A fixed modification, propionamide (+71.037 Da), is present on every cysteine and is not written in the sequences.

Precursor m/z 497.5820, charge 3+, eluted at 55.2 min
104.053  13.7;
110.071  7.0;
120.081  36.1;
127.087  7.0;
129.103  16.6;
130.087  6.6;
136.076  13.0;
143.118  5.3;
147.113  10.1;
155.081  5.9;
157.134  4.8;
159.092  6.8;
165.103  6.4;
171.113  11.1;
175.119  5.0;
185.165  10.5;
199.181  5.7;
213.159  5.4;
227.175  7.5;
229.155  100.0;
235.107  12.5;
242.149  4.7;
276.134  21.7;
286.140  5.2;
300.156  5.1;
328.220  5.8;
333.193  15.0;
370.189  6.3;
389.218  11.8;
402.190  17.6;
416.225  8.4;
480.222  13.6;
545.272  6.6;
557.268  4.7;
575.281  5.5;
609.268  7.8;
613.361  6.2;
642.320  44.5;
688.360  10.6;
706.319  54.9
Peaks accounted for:
- 175.119: y1 +R
- 480.222: y4 +TM[Oxidation]G
- 609.268: y5 +E
- 706.319: y6 +P
- 402.190: y7(2+) +P
- 276.134: b2 +FQ
- 389.218: b3 +L
- 416.225: y4-CH4SO
- 545.272: y5-CH4SO
- 642.320: y6-CH4SO
- 370.189: y7-CH4SO(2+)
- 300.156: internal LEG
- 104.053: imm(M)
- 120.081: imm(F)
Proposed peptides:
1) FQLLEGPPETM[Oxidation]GR (prob. 0.99)
Calculated mass: 1489.7235 Da | Error: +0.4 ppm | Share of listed intensity explained: 46% | Backbone bonds with an ion: 7 of 12 | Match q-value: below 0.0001

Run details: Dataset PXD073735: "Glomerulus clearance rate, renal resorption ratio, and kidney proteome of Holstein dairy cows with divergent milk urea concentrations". Sample source (organism): Bos taurus. The sample: strain: German Holstein; material: kidney cortex and medulla; medium: total mixed ration, 15% crude protein. The peptides come from proteins digested with trypsin. Analysis was carried out on Q Exactive HF.